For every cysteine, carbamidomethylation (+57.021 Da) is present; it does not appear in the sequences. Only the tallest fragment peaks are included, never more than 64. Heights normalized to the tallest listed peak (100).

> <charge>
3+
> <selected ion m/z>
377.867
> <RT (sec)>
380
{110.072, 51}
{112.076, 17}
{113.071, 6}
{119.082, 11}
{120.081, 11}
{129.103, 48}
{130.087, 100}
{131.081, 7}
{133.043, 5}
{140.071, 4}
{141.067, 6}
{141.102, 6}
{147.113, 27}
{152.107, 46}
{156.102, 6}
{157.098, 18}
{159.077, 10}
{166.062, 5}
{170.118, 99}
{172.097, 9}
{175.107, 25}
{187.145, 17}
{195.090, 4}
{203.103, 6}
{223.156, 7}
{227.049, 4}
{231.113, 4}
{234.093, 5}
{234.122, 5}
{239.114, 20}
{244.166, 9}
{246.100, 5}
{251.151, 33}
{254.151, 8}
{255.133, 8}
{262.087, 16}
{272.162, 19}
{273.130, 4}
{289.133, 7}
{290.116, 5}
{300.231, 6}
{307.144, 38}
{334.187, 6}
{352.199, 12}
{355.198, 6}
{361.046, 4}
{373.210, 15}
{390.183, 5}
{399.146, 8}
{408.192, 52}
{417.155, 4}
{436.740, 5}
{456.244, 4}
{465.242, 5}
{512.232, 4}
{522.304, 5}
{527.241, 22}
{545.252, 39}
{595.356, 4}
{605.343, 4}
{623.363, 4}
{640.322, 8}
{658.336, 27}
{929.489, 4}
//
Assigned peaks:
  110.07 imm H
  129.10 y1-H2O+
  130.09 y1-NH3+
  131.08 int(TG-CO)
  133.04 imm C(cam)
  141.07 int(TG-H2O)
  147.11 y1+
  159.08 int(TG)
  175.11 a2+
  203.10 b2+
  223.16 int(LH-CO)
  234.09 int(TC-CO)
  239.11 int(HT)
  244.17 int(GK[+86.0368]-CO)
  251.15 int(LH)
  262.09 int(TC)
  272.16 int(GK[+86.0368])
  273.13 y4++
  289.13 y2-H2O+
  290.12 y2-NH3+
  307.14 y2+
  334.19 int(LHT-H2O)
  352.20 int(LHT)
  355.20 int(TGK[+86.0368]-H2O)
  373.21 int(TGK[+86.0368])
  390.18 y3-H2O+
  399.15 int(HTC)
  408.19 y3+
  436.74 y6++
  456.24 b4-H2O+
  512.23 int(LHTC)
  522.30 int(GK[+86.0368]LH)
  527.24 y4-H2O+
  545.25 y4+
  640.32 y5-H2O+
  658.34 y5+
  929.49 y7+
Suggested sequence: TTGK[+86.0368]LHTCK
Certainty: 90%
Bonds covered: 7 of 8
Taxon: Mus musculus
Measured neutral mass: 1130.579 Da
Residues whose order the peaks leave open: none

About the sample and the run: This sample is of Mus musculus origin. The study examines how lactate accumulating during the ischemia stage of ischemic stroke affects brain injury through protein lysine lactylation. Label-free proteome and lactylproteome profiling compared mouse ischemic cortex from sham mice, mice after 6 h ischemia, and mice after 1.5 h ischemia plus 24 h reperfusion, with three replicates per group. Peptides were generated by digestion with trypsin. Precursors were fragmented using HCD; instrument: Q Exactive Plus.